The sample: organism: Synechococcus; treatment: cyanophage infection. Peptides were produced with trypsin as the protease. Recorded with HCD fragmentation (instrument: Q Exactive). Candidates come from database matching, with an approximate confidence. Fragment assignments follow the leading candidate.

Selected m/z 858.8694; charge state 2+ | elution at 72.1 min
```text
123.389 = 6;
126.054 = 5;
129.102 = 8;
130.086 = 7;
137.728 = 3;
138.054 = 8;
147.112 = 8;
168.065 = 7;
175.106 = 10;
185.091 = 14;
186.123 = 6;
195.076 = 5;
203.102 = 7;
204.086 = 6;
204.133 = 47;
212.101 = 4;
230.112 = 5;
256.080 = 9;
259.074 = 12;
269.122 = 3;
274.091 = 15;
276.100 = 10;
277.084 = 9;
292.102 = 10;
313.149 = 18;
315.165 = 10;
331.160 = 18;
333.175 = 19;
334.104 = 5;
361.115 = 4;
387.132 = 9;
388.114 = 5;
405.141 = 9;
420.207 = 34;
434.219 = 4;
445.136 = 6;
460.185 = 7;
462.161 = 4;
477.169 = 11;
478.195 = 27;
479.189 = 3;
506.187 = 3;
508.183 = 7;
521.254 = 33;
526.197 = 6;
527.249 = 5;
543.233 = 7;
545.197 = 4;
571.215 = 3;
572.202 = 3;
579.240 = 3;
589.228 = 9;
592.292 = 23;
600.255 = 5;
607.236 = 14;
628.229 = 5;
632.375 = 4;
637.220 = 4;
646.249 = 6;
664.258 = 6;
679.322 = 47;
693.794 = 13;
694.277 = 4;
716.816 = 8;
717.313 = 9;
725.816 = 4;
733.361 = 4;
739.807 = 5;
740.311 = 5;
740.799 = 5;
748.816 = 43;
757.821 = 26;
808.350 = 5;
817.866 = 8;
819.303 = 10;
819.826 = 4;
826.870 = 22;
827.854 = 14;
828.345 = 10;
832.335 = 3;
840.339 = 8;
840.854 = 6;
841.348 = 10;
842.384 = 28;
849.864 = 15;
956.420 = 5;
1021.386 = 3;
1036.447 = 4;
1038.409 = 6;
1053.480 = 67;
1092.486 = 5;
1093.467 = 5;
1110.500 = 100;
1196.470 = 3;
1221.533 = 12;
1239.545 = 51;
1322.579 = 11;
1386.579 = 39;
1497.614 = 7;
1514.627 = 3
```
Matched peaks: 147.11: y1 +K | 204.13: y2 +G | 333.18: y3 +E | 420.21: y4 +S | 521.25: y5 +T | 592.29: y6 +A | 679.32: y7 +S | 842.38: y8 +Y | 956.42: y9 +N | 1053.48: y10 +P | 527.25: y10^2+ | 1110.50: y11 +G | 1239.55: y12 +E | 1386.58: y13 +M(ox) | 693.79: y13^2+ | 1514.63: y14 +Q | 757.82: y14^2+ | 808.35: y15^2+ +T | 203.10: b2 +TT | 331.16: b3 +Q | 478.20: b4 +M(ox) | 607.24: b5 +E | 664.26: b6 +G | 1038.41: b9 +PNY | 129.10: y1-H2O | 130.09: y1-NH3 | 186.12: y2-H2O | 315.17: y3-H2O | 1036.45: y10-NH3 | 1092.49: y11-H2O | 1093.47: y11-NH3 | 1221.53: y12-H2O | 1322.58: y13-CH4SO | 1497.61: y14-NH3 | 748.82: y14-H2O^2+ | 185.09: b2-H2O | 313.15: b3-H2O | 460.19: b4-H2O | 589.23: b5-H2O | 600.26: b6-CH4SO | 646.25: b6-H2O | 1021.39: b9-NH3 | 175.11: a2 | 579.24: a5 | 826.87: prec-CH4SO^2+ | 849.86: prec-H2O^2+ | 212.10: int PN | 230.11: int TQ | 259.07: int M(ox)E-H2O | 269.12: int GPN | 276.10: int QM(ox) | 277.08: int M(ox)E | 334.10: int M(ox)EG | 387.13: int QM(ox)E-H2O | 405.14: int QM(ox)E | 462.16: int QM(ox)EG | 506.19: int TQM(ox)E
Peptide matches:
- TTQM(ox)EGPNYSATSEGK (confidence 0.99)
Mods: oxidation on M4; Chemical formula: C69H109N19O30S; Monoisotopic mass: 1715.7308 Da; Intensity explained: 78%; Observed mass: 1715.724 Da; Specificity: one end was not made by the enzyme